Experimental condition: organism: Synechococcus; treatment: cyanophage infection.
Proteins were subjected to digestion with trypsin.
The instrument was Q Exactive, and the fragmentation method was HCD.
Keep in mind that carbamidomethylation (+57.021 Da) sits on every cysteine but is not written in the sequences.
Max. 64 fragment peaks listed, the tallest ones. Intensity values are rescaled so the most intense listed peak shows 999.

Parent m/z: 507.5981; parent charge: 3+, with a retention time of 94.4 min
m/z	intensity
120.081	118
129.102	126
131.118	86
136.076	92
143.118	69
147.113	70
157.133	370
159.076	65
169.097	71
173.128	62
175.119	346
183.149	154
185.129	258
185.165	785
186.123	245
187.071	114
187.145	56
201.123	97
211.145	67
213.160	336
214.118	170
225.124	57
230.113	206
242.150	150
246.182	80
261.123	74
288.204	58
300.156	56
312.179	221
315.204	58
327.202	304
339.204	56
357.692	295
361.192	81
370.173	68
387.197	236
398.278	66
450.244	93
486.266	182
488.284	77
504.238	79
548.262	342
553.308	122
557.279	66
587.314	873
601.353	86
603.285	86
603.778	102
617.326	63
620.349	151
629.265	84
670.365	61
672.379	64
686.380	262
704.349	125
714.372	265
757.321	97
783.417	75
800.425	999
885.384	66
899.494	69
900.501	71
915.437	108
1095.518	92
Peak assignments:
m/z 175.119: y_1
m/z 312.179: y_2
m/z 629.265: y_5
m/z 757.321: y_6
m/z 885.384: y_7
m/z 1095.518: y_9
m/z 548.262: y_9^2
m/z 185.129: b_2
m/z 603.285: y_10-H2O^2
m/z 603.778: y_10-NH3^2
m/z 157.133: a_2
Matches: {"ALLQPLQQDSDHR": "near certain, 99%"}
Mods: none
Elemental formula: C64H105N21O22
Calculated mass: 1519.7743 Da
Precursor mass error: -1.2 ppm
Explained intensity: 20%
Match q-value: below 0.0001
Observed mass: 1519.772 Da
Stretches of unproven order: A1-L2, L3-Q4, P5-L6, D9-D11
Likely co-fragmented peptide: LVNVTVPDR (2+, m/z 506.79): b_2 213.160, b_3 327.202, y_3 387.197, y_4 486.266, y_5 587.314, y_6 686.380, y_7 800.425, y_8 899.494